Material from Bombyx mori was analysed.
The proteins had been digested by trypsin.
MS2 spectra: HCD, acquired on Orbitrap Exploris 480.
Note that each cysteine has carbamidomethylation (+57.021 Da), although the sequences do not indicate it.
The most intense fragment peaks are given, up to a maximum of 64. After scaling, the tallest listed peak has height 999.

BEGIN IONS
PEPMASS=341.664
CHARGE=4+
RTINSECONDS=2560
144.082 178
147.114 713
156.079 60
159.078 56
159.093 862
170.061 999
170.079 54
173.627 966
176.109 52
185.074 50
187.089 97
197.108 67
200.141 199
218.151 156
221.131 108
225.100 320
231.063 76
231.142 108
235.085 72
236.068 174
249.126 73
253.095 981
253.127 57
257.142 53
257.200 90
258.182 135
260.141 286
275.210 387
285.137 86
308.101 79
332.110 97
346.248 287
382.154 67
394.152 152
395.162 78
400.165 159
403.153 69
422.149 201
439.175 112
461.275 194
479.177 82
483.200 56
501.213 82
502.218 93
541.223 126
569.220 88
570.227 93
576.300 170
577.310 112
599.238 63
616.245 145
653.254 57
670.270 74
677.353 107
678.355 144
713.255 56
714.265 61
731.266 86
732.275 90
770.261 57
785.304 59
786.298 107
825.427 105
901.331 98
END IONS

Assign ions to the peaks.
y1 +K = 147.11 | y2 +K = 275.21 | y3 +A = 346.25 | y3(2+) = 173.63 | y4 +D = 461.28 | y4(2+) = 231.14 | y5 +D = 576.30 | y6 +T = 677.35 | y2-H2O = 257.20 | y2-NH3 = 258.18 | a2 = 260.14 | int. TDD = 332.11 | int. DHF = 400.17 | int. WDH = 439.18 | int. DHFT = 501.21 | imm(W) = 159.09

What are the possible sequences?
TWDHFTDDAKK
How sure: 98%

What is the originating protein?
Egg-specific protein (693022, Q17219), residues 160 to 170.

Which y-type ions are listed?
y1, y2, y3, y4, y5 and y6.

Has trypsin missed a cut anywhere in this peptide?
No cut occurred after K10, so the count is 1.

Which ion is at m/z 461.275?
The peak at m/z 461.275 comes from y4, that is, the last 4 residues (DAKK), charge 1+.